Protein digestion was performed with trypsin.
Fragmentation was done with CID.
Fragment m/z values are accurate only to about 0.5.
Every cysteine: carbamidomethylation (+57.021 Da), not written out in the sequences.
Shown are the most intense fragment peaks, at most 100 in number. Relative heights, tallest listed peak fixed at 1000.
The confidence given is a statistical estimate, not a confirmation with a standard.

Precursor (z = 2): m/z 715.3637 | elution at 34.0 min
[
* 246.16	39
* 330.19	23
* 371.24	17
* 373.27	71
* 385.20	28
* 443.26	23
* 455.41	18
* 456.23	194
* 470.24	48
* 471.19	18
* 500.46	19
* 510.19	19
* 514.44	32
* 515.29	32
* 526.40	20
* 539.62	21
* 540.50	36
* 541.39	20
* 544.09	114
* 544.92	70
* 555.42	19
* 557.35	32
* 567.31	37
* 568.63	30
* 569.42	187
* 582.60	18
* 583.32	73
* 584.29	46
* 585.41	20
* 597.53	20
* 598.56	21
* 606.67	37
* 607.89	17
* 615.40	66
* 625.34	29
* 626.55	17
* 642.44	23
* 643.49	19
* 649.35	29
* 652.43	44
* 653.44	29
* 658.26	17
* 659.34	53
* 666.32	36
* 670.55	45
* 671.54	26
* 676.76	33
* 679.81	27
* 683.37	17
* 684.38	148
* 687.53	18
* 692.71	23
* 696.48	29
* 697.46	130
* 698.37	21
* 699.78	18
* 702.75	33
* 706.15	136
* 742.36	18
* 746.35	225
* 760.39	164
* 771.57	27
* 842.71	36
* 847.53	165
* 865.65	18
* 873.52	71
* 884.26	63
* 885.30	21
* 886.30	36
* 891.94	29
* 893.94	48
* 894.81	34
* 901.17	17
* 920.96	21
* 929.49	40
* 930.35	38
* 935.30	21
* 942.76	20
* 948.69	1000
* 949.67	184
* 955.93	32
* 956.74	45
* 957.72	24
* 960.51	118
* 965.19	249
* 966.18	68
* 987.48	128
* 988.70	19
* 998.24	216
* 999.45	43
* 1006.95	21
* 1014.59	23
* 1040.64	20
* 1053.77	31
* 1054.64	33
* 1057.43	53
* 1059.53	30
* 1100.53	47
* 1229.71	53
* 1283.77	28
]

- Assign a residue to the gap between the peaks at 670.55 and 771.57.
  The gap is 101.02, which matches threonine (T), residue mass 101.05.

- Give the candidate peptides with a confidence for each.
  SIELNLTDGNPEK (confidence 0.99)

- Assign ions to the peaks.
  b3+ = 330.19, y3+ = 373.27, b4+ = 443.26, y4-NH3+ = 470.24, y4-NH3+ isotope = 471.19, b5+ = 557.35, b6-H2O+ = 652.43, y6+ = 659.34, b6+ = 670.55, y7+ = 760.39, b7+ = 771.57, y8+ = 873.52, y9+ = 987.48, y10+ = 1100.53, y11+ = 1229.71, b12+ = 1283.77

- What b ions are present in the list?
  b3, b4, b5, b6, b7 and b12.

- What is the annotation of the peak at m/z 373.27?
  m/z 373.27: y3+, the last 3 residues (PEK), charge 1+.